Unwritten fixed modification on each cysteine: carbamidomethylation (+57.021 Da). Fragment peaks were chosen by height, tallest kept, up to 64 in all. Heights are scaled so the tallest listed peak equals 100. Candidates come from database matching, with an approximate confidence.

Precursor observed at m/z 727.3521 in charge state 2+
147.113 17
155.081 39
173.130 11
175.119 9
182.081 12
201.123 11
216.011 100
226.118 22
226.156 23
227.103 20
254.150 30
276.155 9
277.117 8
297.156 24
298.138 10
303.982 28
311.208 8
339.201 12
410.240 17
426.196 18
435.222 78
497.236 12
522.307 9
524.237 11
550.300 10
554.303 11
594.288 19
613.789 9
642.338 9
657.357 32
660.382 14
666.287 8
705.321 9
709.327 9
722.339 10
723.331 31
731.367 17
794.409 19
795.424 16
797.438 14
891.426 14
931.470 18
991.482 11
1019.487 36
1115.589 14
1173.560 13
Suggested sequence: AGAPEPAEPAQPGVY
Match probability: 99%
Chemical formula: C65H96N16O22; Error: +0.8 ppm; Matched intensity: 44%; Protein's organism: Bos taurus; Peptide ends: one end was not made by the enzyme; Residues whose order the peaks leave open: A1-P4, P9-A10, P12-G13
Fragment assignments: y1 at 182.081 | int GAP at 226.118 | int PGV at 254.150 | b4 at 297.156 | int APE at 298.138 | b5 at 426.196 | y4 at 435.222 | int PEPAE at 524.237 | int PAQPGV at 550.300 | b7 at 594.288 | b8-H2O at 705.321 | b8 at 723.331 | y7 at 731.367 | b10 at 891.426 | y9 at 931.470 | a11 at 991.482 | b11 at 1019.487 | b13 at 1173.560

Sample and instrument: The sample was taken from Bos taurus. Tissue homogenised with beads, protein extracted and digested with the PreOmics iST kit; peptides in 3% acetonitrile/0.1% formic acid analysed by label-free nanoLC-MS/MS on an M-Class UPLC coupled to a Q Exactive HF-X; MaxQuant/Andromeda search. Conditions of this sample: material: hypothalamic arcuate nucleus. Digested with trypsin. Fragmentation method: HCD.